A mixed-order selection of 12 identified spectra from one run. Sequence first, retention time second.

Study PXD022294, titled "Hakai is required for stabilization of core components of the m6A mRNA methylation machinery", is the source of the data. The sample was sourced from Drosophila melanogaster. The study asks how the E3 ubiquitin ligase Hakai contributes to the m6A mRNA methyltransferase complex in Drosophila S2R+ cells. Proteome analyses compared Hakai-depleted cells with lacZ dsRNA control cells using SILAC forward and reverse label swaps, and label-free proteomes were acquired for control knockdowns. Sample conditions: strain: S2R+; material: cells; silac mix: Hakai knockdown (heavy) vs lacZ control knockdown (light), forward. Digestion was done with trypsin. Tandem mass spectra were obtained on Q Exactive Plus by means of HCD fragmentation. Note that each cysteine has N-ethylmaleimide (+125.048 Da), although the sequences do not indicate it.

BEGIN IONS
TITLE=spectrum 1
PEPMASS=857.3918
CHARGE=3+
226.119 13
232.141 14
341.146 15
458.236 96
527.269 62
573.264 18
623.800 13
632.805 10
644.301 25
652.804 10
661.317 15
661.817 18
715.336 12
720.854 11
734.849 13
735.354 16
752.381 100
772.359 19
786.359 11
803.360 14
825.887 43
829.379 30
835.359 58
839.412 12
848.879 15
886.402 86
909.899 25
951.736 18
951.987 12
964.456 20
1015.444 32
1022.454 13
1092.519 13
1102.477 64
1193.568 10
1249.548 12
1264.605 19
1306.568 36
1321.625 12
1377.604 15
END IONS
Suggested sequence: NRQQPQPDQTAGFSEGGGAADPEGR
Estimated probability: 99%
Annotated peaks: 226.119 is int QP, 232.141 is y2, 341.146 is int QPD, 458.236 is y4, 527.269 is b4, 573.264 is y5, 623.800 is b11-H2O++, 632.805 is b11++, 644.301 is y6, 652.804 is b12-NH3++, 661.317 is b12++, 661.817 is b12++ isotope, 715.336 is y7, 734.849 is b13++, 735.354 is b6-NH3, 752.381 is b6, 772.359 is y8, 829.379 is y9, 886.402 is y10, 909.899 is y19++, 964.456 is b8, 1015.444 is y11, 1022.454 is y21++, 1092.519 is b9, 1102.477 is y12, 1193.568 is b10, 1249.548 is y13, 1264.605 is b11, 1306.568 is y14, 1321.625 is b12, 1377.604 is y15
RT: 48.2 min

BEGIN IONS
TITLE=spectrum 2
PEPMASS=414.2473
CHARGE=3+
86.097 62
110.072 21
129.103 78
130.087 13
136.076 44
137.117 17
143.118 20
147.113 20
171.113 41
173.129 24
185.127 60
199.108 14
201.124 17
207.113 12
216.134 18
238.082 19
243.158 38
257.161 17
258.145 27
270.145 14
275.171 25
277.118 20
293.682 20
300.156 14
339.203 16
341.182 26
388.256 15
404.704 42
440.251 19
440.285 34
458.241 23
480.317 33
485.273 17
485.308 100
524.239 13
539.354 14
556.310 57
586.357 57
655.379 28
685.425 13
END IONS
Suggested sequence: SKPTAAVTPIQK
Estimated probability: 99%
Annotated peaks: 86.097 is imm(L/I), 129.103 is y1-H2O, 130.087 is y1-NH3, 143.118 is int AV-CO, 147.113 is y1, 171.113 is int AV, 173.129 is int VT-CO, 199.108 is b2-NH3, 201.124 is int VT, 216.134 is b2, 243.158 is y4++, 257.161 is y2-H2O, 258.145 is y2-NH3, 270.145 is b6-NH3++, 275.171 is y2, 293.682 is y5++, 339.203 is int PIQ, 341.182 is int PTAA, 388.256 is y3, 440.251 is int TPIQ, 485.273 is b5, 485.308 is y4, 556.310 is b6, 586.357 is y5, 655.379 is b7, 685.425 is y6
RT: 27.0 min

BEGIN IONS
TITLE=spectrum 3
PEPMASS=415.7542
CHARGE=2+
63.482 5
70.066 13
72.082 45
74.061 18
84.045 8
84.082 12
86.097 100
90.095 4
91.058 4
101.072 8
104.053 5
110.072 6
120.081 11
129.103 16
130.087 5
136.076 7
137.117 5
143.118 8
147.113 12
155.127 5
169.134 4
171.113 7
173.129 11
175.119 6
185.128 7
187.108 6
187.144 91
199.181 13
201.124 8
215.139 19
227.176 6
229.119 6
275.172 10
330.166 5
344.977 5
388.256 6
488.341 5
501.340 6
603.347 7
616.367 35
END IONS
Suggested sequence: TLDLIGAK
Estimated probability: 99%
Annotated peaks: 74.061 is a1, 84.082 is imm(K-NH3), 86.097 is imm(L/I), 129.103 is y1-H2O, 130.087 is y1-NH3, 143.118 is int IG-CO, 147.113 is y1, 171.113 is int IG, 187.144 is a2, 199.181 is int LI-CO, 201.124 is y2-NH3, 215.139 is b2, 227.176 is int LI, 229.119 is int LD, 275.172 is y3, 330.166 is b3, 388.256 is y4, 501.340 is y5, 616.367 is y6
RT: 65.5 min

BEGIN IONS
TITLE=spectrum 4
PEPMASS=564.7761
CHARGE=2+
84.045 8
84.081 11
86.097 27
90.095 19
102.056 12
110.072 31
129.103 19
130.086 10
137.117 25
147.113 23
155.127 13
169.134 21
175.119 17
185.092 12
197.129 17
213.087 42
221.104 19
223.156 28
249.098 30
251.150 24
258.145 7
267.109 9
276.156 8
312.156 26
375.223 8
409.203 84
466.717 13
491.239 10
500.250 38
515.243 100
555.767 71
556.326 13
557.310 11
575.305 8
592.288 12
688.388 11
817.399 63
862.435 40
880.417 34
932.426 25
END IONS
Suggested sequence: VPDPQTGQMR
Estimated probability: 99%
Annotated peaks: 84.045 is imm(Q-NH3), 169.134 is a2, 175.119 is y1, 185.092 is int PD-CO, 197.129 is b2, 213.087 is int PD, 312.156 is b3, 466.717 is y8++, 491.239 is y4, 515.243 is y9++, 555.767 is p-H2O++, 592.288 is y5, 817.399 is y7, 932.426 is y8
RT: 33.8 min

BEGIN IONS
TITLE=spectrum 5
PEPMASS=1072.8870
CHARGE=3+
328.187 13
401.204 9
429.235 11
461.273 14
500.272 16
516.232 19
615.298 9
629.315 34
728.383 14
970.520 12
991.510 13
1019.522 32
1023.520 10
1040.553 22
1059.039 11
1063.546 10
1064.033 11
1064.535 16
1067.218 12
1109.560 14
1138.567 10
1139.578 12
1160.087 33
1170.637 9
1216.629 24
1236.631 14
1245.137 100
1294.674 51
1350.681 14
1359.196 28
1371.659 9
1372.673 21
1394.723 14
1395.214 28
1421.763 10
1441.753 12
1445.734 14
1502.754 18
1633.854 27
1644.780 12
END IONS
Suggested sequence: VIDTAEVGLTTAQFHPDGLIFGTGTVDSQVK
Estimated probability: 99%
Annotated peaks: 328.187 is b3, 401.204 is int IDTA, 429.235 is b4, 461.273 is y4, 500.272 is b5, 629.315 is b6, 728.383 is b7, 991.510 is y10, 1023.520 is y19++, 1059.039 is y20++, 1067.218 is p-NH3+++, 1109.560 is y21++, 1138.567 is y11, 1139.578 is y11 isotope, 1160.087 is y22++, 1216.629 is y23++, 1236.631 is y24-NH3++, 1245.137 is y24++, 1294.674 is y25++, 1350.681 is y26-NH3++, 1359.196 is y26++, 1394.723 is y27++, 1395.214 is y27++ isotope, 1421.763 is y14, 1502.754 is y29++, 1633.854 is y16
RT: 143.3 min

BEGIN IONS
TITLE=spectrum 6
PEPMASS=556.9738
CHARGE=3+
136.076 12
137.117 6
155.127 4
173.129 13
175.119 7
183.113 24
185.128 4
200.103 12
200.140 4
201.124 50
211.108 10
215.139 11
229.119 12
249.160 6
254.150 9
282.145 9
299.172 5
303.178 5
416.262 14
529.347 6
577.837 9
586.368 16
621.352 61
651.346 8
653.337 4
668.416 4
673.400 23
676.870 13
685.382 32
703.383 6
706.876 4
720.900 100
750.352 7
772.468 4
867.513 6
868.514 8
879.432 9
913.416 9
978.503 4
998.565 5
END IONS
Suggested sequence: EVAQSRPEVSGLLQR
Estimated probability: 99%
Annotated peaks: 175.119 is y1, 200.103 is int AQ, 201.124 is a2, 211.108 is b2-H2O, 229.119 is b2, 282.145 is b3-H2O, 299.172 is int VAQ, 303.178 is y2, 416.262 is y3, 529.347 is y4, 577.837 is y10++, 586.368 is y5, 621.352 is y11++, 653.337 is b6-H2O, 673.400 is y6, 676.870 is y12-NH3++, 685.382 is y12++, 720.900 is y13++, 772.468 is y7, 879.432 is b8-H2O, 978.503 is b9-H2O, 998.565 is y9
RT: 65.0 min

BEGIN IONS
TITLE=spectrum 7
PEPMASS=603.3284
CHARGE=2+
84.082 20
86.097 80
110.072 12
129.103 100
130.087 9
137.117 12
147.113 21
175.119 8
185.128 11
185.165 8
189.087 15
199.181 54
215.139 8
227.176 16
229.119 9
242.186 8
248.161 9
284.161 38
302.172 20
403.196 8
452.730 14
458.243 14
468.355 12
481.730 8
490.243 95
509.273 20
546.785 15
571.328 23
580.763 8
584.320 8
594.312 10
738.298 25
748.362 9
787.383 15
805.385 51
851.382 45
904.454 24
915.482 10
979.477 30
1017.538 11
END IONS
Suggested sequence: LIKLEEDM(ox)AK
Estimated probability: 99%
Annotated peaks: 84.082 is imm(K-NH3), 86.097 is imm(L/I), 129.103 is y1-H2O, 130.087 is y1-NH3, 147.113 is y1, 199.181 is a2, 227.176 is b2, 242.186 is int IK, 458.243 is y8-CH4SO++, 468.355 is b4, 481.730 is y8-NH3++, 490.243 is y8++, 546.785 is y9++, 571.328 is p-CH4SO++, 738.298 is y6, 787.383 is y7-CH4SO, 851.382 is y7, 915.482 is y8-CH4SO, 979.477 is y8
Further peaks fit a co-eluting peptide: STLVGHDTFTK [z=2] - 189.087 is b2, 248.161 is y2, 302.172 is b3, 748.362 is y6, 805.385 is y7, 904.454 is y8, 1017.538 is y9
RT: 39.9 min

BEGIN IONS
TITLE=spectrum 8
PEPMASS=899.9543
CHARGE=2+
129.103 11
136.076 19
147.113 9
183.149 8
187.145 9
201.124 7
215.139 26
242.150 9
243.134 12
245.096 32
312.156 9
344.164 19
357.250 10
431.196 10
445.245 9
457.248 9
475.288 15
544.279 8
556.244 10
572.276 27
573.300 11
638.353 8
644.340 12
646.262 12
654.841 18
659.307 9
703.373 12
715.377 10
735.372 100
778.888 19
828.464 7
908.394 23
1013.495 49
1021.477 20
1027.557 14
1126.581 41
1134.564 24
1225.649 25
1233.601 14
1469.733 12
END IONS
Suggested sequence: EISPM(ox)VLDPYYTNLK
Estimated probability: 99%
Annotated peaks: 129.103 is y1-H2O, 136.076 is imm(Y), 147.113 is y1, 201.124 is int IS, 215.139 is a2, 243.134 is b2, 245.096 is int PM(ox), 312.156 is b3-H2O, 344.164 is int PM(ox)V, 431.196 is int SPM(ox)V, 457.248 is int PM(ox)VL, 475.288 is y4, 556.244 is b5-H2O, 572.276 is int PM(ox)VLD, 638.353 is y5, 703.373 is y12-CH4SO++, 735.372 is y12++, 778.888 is y13++, 1013.495 is y8, 1126.581 is y9, 1225.649 is y10, 1469.733 is y12
RT: 116.9 min

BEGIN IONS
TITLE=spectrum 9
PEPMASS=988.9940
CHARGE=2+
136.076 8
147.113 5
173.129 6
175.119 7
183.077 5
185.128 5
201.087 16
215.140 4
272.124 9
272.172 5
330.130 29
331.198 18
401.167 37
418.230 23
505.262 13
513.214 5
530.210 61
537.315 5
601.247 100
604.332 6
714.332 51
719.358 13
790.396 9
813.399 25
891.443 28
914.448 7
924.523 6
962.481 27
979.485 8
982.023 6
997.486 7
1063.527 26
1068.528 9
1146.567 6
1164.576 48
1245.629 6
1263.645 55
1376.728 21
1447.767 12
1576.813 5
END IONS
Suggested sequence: (ac)-SAEAEAIVTTATADVSSPSK
Estimated probability: 99%
Annotated peaks: 147.113 is y1, 183.077 is b2-H2O, 185.128 is int AI, 201.087 is b2, 272.124 is int AEA, 330.130 is b3, 331.198 is y3, 401.167 is b4, 418.230 is y4, 505.262 is y5, 530.210 is b5, 601.247 is b6, 604.332 is y6, 714.332 is b7, 719.358 is y7, 790.396 is y8, 813.399 is b8, 891.443 is y9, 914.448 is b9, 962.481 is y10, 997.486 is b10-H2O, 1063.527 is y11, 1068.528 is b11-H2O, 1146.567 is y12-H2O, 1164.576 is y12, 1245.629 is y13-H2O, 1263.645 is y13, 1376.728 is y14, 1447.767 is y15, 1576.813 is y16
RT: 146.3 min

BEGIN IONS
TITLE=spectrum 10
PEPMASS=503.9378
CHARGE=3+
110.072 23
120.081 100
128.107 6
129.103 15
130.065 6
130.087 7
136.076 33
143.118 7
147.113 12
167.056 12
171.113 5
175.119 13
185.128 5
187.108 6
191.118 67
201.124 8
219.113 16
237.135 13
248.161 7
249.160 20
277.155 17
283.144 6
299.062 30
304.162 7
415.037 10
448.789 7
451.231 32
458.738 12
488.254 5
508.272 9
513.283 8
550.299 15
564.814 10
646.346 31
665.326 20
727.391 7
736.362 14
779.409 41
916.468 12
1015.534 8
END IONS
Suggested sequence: AFYIVHPTFWTK
Estimated probability: 99%
Annotated peaks: 110.072 is imm(H), 120.081 is imm(F), 129.103 is y1-H2O, 130.087 is y1-NH3, 136.076 is imm(Y), 147.113 is y1, 191.118 is a2, 219.113 is b2, 237.135 is int VH, 248.161 is y2, 249.160 is int YI-CO, 277.155 is int YI, 458.738 is y7++, 508.272 is y8++, 513.283 is int YIVH, 564.814 is y9++, 646.346 is y10++, 665.326 is y5-NH3, 779.409 is y6, 916.468 is y7, 1015.534 is y8
RT: 113.5 min

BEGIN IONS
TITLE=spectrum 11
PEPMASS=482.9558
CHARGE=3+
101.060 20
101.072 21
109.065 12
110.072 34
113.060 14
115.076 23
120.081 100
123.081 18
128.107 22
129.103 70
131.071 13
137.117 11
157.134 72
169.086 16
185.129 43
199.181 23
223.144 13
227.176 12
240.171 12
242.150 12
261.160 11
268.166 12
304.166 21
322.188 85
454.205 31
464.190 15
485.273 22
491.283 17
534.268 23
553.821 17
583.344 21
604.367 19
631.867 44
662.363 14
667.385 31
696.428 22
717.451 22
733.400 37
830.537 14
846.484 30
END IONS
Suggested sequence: LAGVFLLAKPDFR
Estimated probability: 99%
Annotated peaks: 120.081 is imm(F), 157.134 is a2, 185.129 is b2, 199.181 is int LL-CO, 227.176 is int LL, 242.150 is b3, 261.160 is int FL, 304.166 is int GVF, 322.188 is y2, 534.268 is y4, 553.821 is y9++, 631.867 is y11++, 662.363 is y5, 667.385 is y12++, 733.400 is y6, 846.484 is y7
RT: 118.3 min

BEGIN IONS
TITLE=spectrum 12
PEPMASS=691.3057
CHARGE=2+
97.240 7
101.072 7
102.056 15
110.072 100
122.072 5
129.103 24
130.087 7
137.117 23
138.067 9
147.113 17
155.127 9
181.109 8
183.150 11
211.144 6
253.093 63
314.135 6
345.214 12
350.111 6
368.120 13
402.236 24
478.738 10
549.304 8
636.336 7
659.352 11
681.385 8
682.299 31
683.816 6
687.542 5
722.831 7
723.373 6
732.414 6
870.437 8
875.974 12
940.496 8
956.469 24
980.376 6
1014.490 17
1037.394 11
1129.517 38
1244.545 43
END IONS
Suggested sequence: HDDGSFSSFGPTK
Estimated probability: 99%
Annotated peaks: 110.072 is imm(H), 129.103 is y1-H2O, 130.087 is y1-NH3, 147.113 is y1, 253.093 is b2, 345.214 is y3, 350.111 is b3-H2O, 368.120 is b3, 402.236 is y4, 549.304 is y5, 636.336 is y6, 682.299 is p-H2O++, 723.373 is y7, 870.437 is y8, 980.376 is b9, 1014.490 is y10, 1037.394 is b10, 1129.517 is y11, 1244.545 is y12
RT: 49.7 min